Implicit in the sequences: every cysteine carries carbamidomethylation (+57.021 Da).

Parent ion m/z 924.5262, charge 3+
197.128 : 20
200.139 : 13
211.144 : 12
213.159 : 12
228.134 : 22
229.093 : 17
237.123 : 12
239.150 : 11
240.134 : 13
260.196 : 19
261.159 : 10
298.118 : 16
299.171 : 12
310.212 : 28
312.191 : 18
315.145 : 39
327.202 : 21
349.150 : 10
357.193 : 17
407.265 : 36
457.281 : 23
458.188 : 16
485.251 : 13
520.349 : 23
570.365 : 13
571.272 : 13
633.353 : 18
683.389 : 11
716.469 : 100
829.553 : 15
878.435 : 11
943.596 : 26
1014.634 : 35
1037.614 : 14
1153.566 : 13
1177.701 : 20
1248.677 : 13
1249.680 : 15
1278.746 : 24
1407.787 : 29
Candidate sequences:
  GLWQKPTLLNNVETYANIPVIFLK, very strong
Formula: C132H207N31O34
Calculated monoisotopic mass: 2770.5422 Da
Order not fixed by the main ion series: G1-W3, K5-L9, L23-K24
Peaks accounted for:
  716.469 y6
  315.145 internal WQ
  407.265 y3
  1014.634 y9
  1407.787 y12
  310.212 y5^2
  943.596 y8
  1278.746 y11
  457.281 internal PVIF
  520.349 y4
  228.134 internal LN
  327.202 internal KPT
  1177.701 y10
  197.128 internal PV
  260.196 y2
  312.191 internal PTL
  633.353 b11^2
  229.093 internal NN
  357.193 b3
  1249.680 b11-NH3 M+1
  829.553 y7
  1037.614 b9
  485.251 b4
  200.139 internal LN-CO
  570.365 internal PVIFL
  1248.677 b11-NH3
  211.144 internal IP
  213.159 internal VI
  299.171 internal ANI
  349.150 internal YAN
  261.159 internal IF

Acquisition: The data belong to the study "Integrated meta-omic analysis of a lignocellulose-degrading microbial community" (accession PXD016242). The sample: organism: SEM1b microbial consortium (Ruminiclostridium thermocellum, Coprothermobacter proteolyticus, Methanothermobacter thermautotrophicus and others); material: cells from culture; medium: spruce cellulose medium; time: 13 h. The proteins had been digested by trypsin. Setup: Q Exactive, HCD.